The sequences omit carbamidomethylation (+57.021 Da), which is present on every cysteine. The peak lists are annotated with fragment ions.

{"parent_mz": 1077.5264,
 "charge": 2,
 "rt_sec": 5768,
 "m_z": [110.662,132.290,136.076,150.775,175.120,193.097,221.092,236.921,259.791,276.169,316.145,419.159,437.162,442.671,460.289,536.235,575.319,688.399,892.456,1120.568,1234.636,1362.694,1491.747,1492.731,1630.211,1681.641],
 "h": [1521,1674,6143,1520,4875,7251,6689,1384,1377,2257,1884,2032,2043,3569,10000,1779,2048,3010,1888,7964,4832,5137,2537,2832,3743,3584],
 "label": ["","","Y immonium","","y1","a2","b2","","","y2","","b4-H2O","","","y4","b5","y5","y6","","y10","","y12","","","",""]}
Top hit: GYTDVQQELSDMVLDLATR 99%
PTMs: none
Calculated monoisotopic mass: 2153.0310 Da
Intensity explained: 63%
Backbone bonds with an ion: 9 of 18
From protein: Elongation factor Ts (tsf, A0AA87TEG1)
Measured neutral mass: 2153.038 Da
Residues the ladder does not order: G1-Y2, T3-V5, E8-L9, S10-V13, L16-A17

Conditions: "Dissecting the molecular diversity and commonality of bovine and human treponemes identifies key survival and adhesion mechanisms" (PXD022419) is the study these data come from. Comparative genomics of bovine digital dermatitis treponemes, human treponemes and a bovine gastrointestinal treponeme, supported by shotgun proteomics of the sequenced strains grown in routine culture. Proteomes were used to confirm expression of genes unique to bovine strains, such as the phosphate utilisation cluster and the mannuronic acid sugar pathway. Sample details: organism: Treponema sp. T19; material: cell pellet. Proteolysis was carried out with trypsin. The spectra were recorded on Q Exactive.